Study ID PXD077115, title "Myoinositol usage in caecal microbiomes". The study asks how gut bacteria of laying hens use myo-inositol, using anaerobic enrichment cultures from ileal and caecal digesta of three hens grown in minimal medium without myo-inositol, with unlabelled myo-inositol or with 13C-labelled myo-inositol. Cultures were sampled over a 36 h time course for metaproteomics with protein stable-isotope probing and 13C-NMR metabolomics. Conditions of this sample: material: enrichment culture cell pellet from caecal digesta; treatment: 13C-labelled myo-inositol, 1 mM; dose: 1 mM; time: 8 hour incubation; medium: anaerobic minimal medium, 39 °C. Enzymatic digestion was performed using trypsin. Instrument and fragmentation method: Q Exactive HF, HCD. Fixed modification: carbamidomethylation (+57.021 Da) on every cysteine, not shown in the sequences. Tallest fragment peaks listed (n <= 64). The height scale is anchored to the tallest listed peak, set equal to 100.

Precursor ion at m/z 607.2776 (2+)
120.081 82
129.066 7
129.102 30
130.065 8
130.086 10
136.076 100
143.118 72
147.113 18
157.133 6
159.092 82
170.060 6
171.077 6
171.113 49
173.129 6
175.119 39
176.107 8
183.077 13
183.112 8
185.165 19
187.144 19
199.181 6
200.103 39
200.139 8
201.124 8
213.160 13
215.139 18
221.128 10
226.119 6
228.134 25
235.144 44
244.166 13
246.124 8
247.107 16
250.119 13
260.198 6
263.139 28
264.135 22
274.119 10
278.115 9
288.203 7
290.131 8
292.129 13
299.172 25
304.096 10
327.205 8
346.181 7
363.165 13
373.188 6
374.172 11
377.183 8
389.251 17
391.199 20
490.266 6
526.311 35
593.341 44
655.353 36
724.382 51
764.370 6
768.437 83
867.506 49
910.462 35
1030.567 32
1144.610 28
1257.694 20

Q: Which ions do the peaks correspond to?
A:
- 175.119: y1 +R
- 389.251: y3 +LT
- 593.341: y5 +GF
- 724.382: y6 +M
- 910.462: y7 +W
- 304.096: b3 +DGM
- 120.081: immonium F
- 159.092: immonium W

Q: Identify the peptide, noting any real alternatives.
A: DGMWMGFLTR
Est. probability: 0.99
Also possible: none in contention

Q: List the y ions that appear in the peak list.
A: y1, y3, y5, y6 and y7.